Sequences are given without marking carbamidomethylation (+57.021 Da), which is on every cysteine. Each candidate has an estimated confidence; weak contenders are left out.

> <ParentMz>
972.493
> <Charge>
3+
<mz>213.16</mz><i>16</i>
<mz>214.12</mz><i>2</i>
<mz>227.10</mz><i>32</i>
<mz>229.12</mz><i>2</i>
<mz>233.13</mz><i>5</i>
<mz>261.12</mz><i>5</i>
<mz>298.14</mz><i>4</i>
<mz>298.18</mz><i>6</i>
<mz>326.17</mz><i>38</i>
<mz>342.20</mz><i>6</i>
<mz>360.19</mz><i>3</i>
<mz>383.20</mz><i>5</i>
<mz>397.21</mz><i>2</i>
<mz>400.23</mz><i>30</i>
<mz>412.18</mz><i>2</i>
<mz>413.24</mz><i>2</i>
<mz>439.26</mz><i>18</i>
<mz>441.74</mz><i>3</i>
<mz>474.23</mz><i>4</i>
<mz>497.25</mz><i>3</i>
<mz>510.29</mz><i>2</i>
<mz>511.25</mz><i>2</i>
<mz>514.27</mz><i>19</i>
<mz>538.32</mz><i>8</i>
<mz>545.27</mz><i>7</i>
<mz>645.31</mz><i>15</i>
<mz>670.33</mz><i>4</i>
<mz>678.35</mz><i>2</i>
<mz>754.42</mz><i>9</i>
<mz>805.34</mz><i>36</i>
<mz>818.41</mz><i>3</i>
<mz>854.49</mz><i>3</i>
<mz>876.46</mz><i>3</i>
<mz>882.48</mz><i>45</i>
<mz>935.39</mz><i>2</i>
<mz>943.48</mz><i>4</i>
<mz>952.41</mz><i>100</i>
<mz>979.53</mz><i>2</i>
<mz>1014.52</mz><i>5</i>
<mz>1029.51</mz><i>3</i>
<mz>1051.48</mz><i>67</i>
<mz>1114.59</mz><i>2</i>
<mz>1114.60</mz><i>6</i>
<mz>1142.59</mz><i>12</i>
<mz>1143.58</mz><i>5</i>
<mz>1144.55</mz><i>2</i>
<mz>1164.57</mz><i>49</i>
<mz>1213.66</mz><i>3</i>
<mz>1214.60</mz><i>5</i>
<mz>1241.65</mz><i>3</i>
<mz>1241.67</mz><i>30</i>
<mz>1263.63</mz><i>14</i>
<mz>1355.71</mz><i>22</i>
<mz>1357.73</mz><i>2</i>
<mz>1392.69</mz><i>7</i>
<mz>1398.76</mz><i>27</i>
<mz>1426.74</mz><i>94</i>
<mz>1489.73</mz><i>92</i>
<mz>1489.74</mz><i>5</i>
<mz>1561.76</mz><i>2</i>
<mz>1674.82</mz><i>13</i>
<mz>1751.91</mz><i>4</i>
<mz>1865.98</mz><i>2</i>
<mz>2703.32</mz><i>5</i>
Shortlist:
1. LVEAANRQPYVNAPEVLVFCMNPQR (99%)
Matched intensity: 94%
Cleavages seen: 19 of 24
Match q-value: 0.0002
Source protein: Nitroreductase-like protein (NVIE_000110, A0A060HEY4)
Observed mass: 2914.457 Da
Order not fixed by the main ion series: L1-V2, A5-R7, P23-R25
Fragment annotation:
- 213.16: b2
- 214.12: internal-VN
- 227.10: internal-PE
- 229.12: internal-VE
- 233.13: internal-PY-CO
- 261.12: internal-PY
- 298.14: internal-APE
- 326.17: internal-PEV
- 342.20: b3
- 360.19: internal-PYV
- 383.20: y3-NH3
- 397.21: internal-APEV
- 400.23: y3
- 412.18: internal-NAPE
- 413.24: b4
- 439.26: internal-PEVL
- 441.74: b8(2+)
- 474.23: internal-PYVN
- 497.25: y4-NH3
- 514.27: y4
- 538.32: internal-PEVLV
- 545.27: internal-PYVNA
- 645.31: y5
- 678.35: b12(2+)
- 754.42: b7
- 805.34: y6
- 818.41: b15-NH3(2+)
- 854.49: a8
- 876.46: b16(2+)
- 882.48: b8
- 935.39: y7-NH3
- 952.41: y7
- 979.53: b9
- 1051.48: y8
- 1114.60: a10
- 1142.59: b10
- 1164.57: y9
- 1213.66: a11
- 1241.67: b11
- 1263.63: y10
- 1355.71: b12
- 1392.69: y11
- 1398.76: a13
- 1426.74: b13
- 1489.73: y12
- 1674.82: y14
- 1751.91: b16
- 2703.32: y23

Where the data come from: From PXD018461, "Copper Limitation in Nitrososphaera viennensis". Derived from Nitrososphaera viennensis EN76. Experimental condition: strain: EN76; material: cells; treatment: copper limitation (TETA chelator); time: 13 days; extract: TRIzol protein extract. The proteins had been digested by trypsin. Instrument for these spectra: Q Exactive Plus. Note that fragments of known charge are reported as if singly charged.